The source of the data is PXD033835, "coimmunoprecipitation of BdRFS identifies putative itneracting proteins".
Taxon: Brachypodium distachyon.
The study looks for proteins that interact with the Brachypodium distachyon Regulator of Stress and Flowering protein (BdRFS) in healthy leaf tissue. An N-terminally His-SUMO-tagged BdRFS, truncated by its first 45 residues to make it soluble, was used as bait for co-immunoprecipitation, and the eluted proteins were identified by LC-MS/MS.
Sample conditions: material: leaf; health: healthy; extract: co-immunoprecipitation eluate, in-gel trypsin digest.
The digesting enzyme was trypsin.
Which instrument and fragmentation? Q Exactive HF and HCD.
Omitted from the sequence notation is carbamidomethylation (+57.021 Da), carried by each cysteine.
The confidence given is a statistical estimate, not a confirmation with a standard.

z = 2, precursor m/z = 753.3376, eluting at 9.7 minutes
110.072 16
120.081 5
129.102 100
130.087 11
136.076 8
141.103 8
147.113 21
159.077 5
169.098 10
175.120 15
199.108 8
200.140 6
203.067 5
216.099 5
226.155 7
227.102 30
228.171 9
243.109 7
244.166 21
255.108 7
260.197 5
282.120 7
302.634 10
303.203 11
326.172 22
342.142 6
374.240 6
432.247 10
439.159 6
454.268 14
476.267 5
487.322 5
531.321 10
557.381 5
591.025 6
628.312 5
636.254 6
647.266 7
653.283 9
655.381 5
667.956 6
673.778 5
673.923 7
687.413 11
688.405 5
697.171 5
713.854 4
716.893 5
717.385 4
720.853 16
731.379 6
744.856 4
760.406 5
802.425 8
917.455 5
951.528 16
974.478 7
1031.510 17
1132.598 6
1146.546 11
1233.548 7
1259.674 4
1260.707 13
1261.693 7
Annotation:
mz,ion
147.113,y1+
303.203,y3+
432.247,y4+
531.321,y5+
687.413,y7+
802.425,y8+
917.455,y9+
974.478,y10+
1031.510,y11+
1146.546,y12+
1233.548,y13+
216.099,b3+
129.102,y1-H2O+
130.087,y1-NH3+
228.171,y2-H2O+
255.108,b4-H2O+
342.142,b5-H2O+
Peptide candidates:
1) GGTGSDGGDDGVVEGVK: almost certain
Chemical formula: C59H96N18O28
Calculated mass: 1504.6641 Da
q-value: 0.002
From protein: Uncharacterized protein (LOC100827723, I1IQE0)
Species: Brachypodium distachyon
Neutral mass: 1504.661 Da